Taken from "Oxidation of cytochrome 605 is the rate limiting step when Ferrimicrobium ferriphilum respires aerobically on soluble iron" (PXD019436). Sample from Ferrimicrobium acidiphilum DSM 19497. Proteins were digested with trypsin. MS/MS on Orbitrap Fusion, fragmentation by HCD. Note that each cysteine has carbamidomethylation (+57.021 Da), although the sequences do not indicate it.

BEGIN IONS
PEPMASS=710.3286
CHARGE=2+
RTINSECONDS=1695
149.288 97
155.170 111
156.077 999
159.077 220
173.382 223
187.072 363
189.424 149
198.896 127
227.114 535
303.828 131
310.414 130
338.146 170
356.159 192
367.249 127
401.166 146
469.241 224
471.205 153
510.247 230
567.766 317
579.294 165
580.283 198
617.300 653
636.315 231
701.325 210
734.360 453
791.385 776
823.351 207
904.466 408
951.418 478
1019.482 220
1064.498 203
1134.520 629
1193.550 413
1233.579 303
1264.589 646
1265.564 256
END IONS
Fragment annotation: y1 +H (156.077), y2 +A (227.114), y3 +E (356.159), y4 +I (469.241), y6 +HQ (734.360), y7 +G (791.385), y8 +L (904.466), y9 +D (1019.482), y9^2+ (510.247), y10 +D (1134.520), y10^2+ (567.766), y11 +V (1233.579), y11^2+ (617.300), b2 +GE (187.072), b4 +VD (401.166), b8 (823.351), b9 +Q (951.418), b10 +I (1064.498), b11 +E (1193.550), b12 +A (1264.589), y3-H2O (338.146), y5-H2O (579.294), y5-NH3 (580.283), a2 (159.077), prec-H2O^2+ (701.325)
Best match: GEVDDLGHQIEAH
Match probability: 99%
Molecular formula: C59H90N18O23
Calculated monoisotopic mass: 1418.6426 Da
Share of listed intensity explained: 84%
Neutral mass: 1418.643 Da
Peptide ends: one end was not made by the enzyme
Residues whose order the peaks leave open: G1-E2